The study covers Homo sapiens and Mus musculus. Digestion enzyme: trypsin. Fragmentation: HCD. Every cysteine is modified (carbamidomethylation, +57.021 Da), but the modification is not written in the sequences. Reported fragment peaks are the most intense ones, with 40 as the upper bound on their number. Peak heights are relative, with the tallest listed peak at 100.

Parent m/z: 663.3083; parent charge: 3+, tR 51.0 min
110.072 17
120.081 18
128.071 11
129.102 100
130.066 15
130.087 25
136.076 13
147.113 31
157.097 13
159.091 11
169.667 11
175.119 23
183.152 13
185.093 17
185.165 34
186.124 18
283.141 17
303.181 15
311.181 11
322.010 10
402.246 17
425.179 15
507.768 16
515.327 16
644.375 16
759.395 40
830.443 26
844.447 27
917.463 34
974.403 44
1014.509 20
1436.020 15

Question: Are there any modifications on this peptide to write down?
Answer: No, there is none to report.

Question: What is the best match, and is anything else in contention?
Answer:
  TADHFWTDPSADELVQR: secure

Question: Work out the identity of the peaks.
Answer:
mz,ion
974.40,b8
759.40,y6
917.46,y8
830.44,y7
175.12,y1
1014.51,y9
120.08,F immonium
110.07,H immonium
402.25,y3
185.09,internal PS
644.38,y5
515.33,y4
507.77,y9^2
425.18,b4
303.18,y2
157.10,internal PS-CO
159.09,W immonium

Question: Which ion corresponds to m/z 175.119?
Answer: At m/z 175.119: y1, corresponding to the last residue (R), charge 1+.

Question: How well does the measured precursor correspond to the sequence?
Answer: m/z calculated: 663.3097. Resulting error: -2.1 ppm.